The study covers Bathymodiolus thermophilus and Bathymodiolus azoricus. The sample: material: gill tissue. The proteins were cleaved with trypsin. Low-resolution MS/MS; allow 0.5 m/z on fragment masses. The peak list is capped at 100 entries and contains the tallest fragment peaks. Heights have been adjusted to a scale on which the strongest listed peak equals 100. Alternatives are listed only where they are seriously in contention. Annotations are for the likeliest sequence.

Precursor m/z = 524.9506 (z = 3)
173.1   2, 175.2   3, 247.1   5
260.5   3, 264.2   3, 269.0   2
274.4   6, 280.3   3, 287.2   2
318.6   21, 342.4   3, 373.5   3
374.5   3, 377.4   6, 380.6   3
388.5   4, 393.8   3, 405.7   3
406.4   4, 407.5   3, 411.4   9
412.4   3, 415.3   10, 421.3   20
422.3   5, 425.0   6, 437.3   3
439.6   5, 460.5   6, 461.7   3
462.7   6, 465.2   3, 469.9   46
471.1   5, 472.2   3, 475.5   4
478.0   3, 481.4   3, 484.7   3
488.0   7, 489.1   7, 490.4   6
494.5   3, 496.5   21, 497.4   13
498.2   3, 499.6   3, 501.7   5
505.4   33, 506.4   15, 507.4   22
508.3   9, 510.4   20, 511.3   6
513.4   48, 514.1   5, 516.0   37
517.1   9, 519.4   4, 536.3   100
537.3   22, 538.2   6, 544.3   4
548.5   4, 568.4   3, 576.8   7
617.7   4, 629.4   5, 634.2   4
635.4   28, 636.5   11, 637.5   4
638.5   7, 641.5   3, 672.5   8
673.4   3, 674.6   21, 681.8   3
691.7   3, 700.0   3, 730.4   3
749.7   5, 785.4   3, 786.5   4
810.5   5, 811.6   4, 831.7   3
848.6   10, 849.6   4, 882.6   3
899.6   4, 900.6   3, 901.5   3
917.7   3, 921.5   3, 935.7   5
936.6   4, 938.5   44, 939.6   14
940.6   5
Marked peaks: 175.2 -> y1; 421.3 -> y3; 536.3 -> y4; 635.4 -> y5; 318.6 -> y5++; 411.4 -> b4; 810.5 -> b8; 938.5 -> b9; 469.9 -> b9++; 507.4 -> b5-NH3; 510.4 -> b10-H2O++; 412.4 -> b4 isotope; 422.3 -> y3 isotope; 508.3 -> b5-NH3 isotope; 537.3 -> y4 isotope; 636.5 -> y5 isotope; 939.6 -> b9 isotope
Leading candidate: LPSLLNGDQVDFVR
Estimated probability: 0.99
Elemental formula: C70H113N19O22; Monoisotopic mass: 1571.8308 Da; Error: -0.5 ppm; Intensity explained: 43%; Backbone bonds with an ion: 6 of 13; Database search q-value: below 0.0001; Measured neutral mass: 1571.830 Da; Order not shown by the fragments: L1-L4, L5-D8, F12-V13